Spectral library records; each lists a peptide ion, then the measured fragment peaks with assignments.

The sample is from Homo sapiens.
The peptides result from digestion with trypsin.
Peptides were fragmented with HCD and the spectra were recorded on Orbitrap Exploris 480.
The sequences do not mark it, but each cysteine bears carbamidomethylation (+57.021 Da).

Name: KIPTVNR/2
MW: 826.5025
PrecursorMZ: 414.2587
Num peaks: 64
120.081 3
127.087 1
129.103 96
130.087 7
136.076 3
143.118 2
145.061 2
147.113 10
155.082 2
158.093 2 y1-NH3
169.098 3
171.113 4 int(PT-CO)
175.120 13 y1
196.145 2
197.166 8
199.108 3 int(PT)
200.141 1
214.192 1 a2
218.151 2
223.108 2
223.156 6
224.176 4 b2-H2O
225.160 2 b2-NH3
228.585 4
242.187 6 b2
246.181 1
251.151 5
253.076 7
253.167 2
268.167 2
270.194 2
281.072 4
289.163 2 y2
293.670 25 y5^2
304.162 2
344.977 2
388.231 3 y3
410.114 3
417.247 2
435.235 3
469.278 3
487.276 4
489.279 7 y4
495.304 3
496.308 3
516.315 2
546.290 4
548.321 1
551.797 9
556.320 1
560.261 3
568.320 2 y5-H2O
569.305 5 y5-NH3
580.395 2
581.397 4
586.332 100 y5
605.289 2
609.391 6
613.346 4
617.362 1
630.322 2
652.435 4
680.428 6
699.416 6 y6
Estimated probability: 99%

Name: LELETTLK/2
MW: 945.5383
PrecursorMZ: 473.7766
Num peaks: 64
120.081 36
129.066 15
129.102 41 y1-H2O
130.086 19 y1-NH3
136.076 31
143.118 6
147.113 44 y1
157.097 5
158.092 7
159.092 5
169.133 7
173.129 4
175.119 26
185.092 6
197.129 11
199.053 6
201.123 4
214.119 15
215.139 96 a2
223.156 4
225.123 5 b2-H2O
228.584 12
230.128 5
235.082 6
243.134 52 b2
244.075 5
246.181 5
249.123 4
252.110 9
260.197 21 y2
272.071 9
299.208 19
300.192 5
314.134 5
317.219 10
327.202 5
344.181 6 int(LET)
361.244 15 y3
374.240 11
409.207 7
427.219 15
435.270 7
445.228 7 int(LETT)
462.292 23 y4
465.762 10
513.276 10
517.299 5
538.249 5
540.302 4
545.364 11
556.260 6
573.286 7
586.366 6
591.335 25 y5
616.367 4
658.450 13
660.344 6
678.354 4
685.433 4
704.419 100 y6
773.428 4
791.441 5
815.450 16 y7-H2O
833.461 46 y7
Estimated probability: 99%

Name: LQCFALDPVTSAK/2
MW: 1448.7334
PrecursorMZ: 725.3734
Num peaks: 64
120.081 14 Imm-F
129.103 25 y1-H2O
130.087 7 y1-NH3
131.118 52
133.043 14 Imm-C(cam)
136.076 13
147.113 15 y1
159.092 18
175.119 6
183.077 7
197.129 6 int(PV)
200.103 13
208.097 6
214.156 6 a2
215.140 15
218.150 6 y2
225.124 21 b2-NH3
228.584 4
242.150 57 b2
243.134 9
252.098 8
268.129 5
269.125 8
280.112 19 int(CF-CO)
289.097 5 int(QC)
298.177 6 int(PVT)
305.183 9 y3
308.107 11 int(CF)
311.172 8
367.103 7
379.144 18 int(CFA)
389.130 4
402.181 21 b3
406.230 20 y4
419.138 7
420.224 5
443.247 6
484.764 5
490.176 6
568.300 4
576.807 34
584.342 4 y6-H2O
588.315 27
602.351 100 y6
607.255 7
659.827 9 y12-H2O^2
717.378 32 y7
737.386 4
776.407 5
788.432 4
803.367 5
830.463 34 y8
885.484 38
901.500 48 y9
947.487 6
966.464 6
986.533 4
997.516 6
1048.569 38 y10
1083.585 19
1152.608 6
1191.573 7 y11-NH3
1208.599 66 y11
1319.630 7 y12-NH3
Estimated probability: 99%